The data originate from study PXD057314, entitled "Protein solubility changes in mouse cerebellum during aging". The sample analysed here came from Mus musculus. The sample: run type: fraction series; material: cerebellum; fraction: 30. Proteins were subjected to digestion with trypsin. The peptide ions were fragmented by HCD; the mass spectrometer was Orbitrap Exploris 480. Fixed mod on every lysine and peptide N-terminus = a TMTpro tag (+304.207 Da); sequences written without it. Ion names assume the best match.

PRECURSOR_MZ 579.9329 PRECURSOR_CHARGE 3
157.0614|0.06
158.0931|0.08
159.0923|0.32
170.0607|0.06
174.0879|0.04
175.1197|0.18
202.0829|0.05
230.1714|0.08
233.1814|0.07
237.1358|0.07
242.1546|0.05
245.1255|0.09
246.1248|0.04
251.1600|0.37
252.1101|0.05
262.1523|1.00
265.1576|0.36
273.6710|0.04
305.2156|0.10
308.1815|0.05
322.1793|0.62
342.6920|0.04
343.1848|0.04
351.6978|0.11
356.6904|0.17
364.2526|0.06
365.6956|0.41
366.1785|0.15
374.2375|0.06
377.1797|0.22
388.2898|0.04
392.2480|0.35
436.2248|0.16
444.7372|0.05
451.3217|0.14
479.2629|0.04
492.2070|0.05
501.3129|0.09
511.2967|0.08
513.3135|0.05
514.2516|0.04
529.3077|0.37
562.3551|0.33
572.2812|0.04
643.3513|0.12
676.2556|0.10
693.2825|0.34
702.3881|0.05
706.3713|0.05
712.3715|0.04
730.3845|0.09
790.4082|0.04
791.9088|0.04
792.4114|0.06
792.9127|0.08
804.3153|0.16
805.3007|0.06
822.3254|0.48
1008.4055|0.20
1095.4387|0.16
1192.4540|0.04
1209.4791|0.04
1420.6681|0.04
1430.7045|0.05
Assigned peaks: 175.1197 is y1+ | 262.1523 is y2+ | 377.1797 is y3+ | 492.2070 is y4+ | 693.2825 is y6+ | 822.3254 is y7+ | 1008.4055 is y8+ | 1095.4387 is y9+ | 1209.4791 is y10+ | 392.2480 is b1+ | 529.3077 is b2+ | 265.1576 is b2++ | 643.3513 is b3+ | 322.1793 is b3++ | 730.3845 is b4+ | 365.6956 is b4++ | 158.0931 is y1-NH3+ | 245.1255 is y2-NH3+ | 676.2556 is y6-NH3+ | 804.3153 is y7-H2O+ | 805.3007 is y7-NH3+ | 1192.4540 is y10-NH3+ | 511.2967 is b2-H2O+ | 712.3715 is b4-H2O+ | 356.6904 is b4-H2O++ | 514.2516 is b6-H2O++ | 364.2526 is a1+ | 501.3129 is a2+ | 702.3881 is a4+ | 174.0879 is int. NS-CO | 202.0829 is int. NS | 252.1101 is int. HN | 159.0923 is Imm-W | 305.2156 is cleaved tag
Call: SHNSWENSDDSR
Reliability: firm
Elemental formula: C64[13C]7H105N21[15N]2O28
Error: +5.4 ppm
Bonds covered: 10 of 11
Order not shown by the fragments: N7-S8